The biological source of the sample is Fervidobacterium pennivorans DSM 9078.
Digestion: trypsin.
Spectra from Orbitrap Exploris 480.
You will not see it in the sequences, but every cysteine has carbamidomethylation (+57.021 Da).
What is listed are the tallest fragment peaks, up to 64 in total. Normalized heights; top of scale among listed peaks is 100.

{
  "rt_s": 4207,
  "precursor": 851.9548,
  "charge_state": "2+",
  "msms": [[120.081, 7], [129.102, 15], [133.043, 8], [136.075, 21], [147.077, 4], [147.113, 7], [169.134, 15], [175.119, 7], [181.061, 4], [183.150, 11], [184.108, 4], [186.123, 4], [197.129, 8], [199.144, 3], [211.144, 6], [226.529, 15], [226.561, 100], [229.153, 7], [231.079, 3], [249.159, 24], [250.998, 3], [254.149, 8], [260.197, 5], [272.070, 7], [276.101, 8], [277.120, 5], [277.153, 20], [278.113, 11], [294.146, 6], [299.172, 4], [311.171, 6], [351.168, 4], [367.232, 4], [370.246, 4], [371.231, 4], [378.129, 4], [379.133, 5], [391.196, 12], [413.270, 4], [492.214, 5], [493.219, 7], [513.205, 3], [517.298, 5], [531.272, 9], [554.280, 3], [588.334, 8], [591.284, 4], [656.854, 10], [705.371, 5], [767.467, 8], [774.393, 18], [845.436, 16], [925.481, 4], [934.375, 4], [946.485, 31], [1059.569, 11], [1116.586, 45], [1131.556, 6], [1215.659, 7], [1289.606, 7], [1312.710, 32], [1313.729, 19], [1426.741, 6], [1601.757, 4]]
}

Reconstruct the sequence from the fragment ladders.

For the precursor at m/z 851.9548 in charge state 2+, the neutral mass is 1701.895 Da.

The y ions, taken from the C-terminus, build up from water plus a proton (19.018):
y1 147.113: +128.095 = K
y2 260.197: +113.084 = L/I
y4 517.298: +257.101 = a gap that could be A + W, or C(+57.02) + P, or E + Q
y5 588.334: +71.036 = A
y7 774.393: +186.059 = a gap that could be A + D, or E + G
y8 845.436: +71.043 = A
y9 946.485: +101.049 = T
y10 1059.569: +113.084 = L/I
y11 1116.586: +57.017 = G
y12 1215.659: +99.073 = V
y13 1312.710: +97.051 = P
y14 1426.741: +114.031 = N
From: last y ion; to: whole peptide (MH+); difference: 276.16 = a gap that could be L/I + Y

Take a proton (1.007) as the start and read the b series from the N-terminus:
b2 277.153: +276.146 = a gap that could be L/I + Y
b3 391.196: +114.043 = N

Sequence with mass gaps: [gap 276.146]NPVGLTA[gap 186.059]A[gap 257.101]LK. I and L are not distinguished.

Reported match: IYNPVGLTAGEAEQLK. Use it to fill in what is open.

276.146 Da is IY, whose residues add up to 276.147.
186.059 Da is GE, whose residues add up to 186.064.
257.101 Da is EQ, whose residues add up to 257.101.
Total: 1701.894 Da calculated, 1701.895 Da from the precursor.

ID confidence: confident, 99%
Peak identities: 147.11: y1, 260.20: y2, 517.30: y4, 588.33: y5, 774.39: y7, 845.44: y8, 946.49: y9, 1059.57: y10, 1116.59: y11, 1215.66: y12, 1312.71: y13, 656.85: y13 2+, 1426.74: y14, 277.15: b2, 391.20: b3, 129.10: y1-H2O, 370.25: y3-H2O, 371.23: y3-NH3, 705.37: y14-NH3 2+, 249.16: a2, 169.13: internal-PV-CO, 197.13: internal-PV, 254.15: internal-PVG, 278.11: internal-YN, 311.17: internal-NPV, 367.23: internal-PVGL, 136.08: immonium Y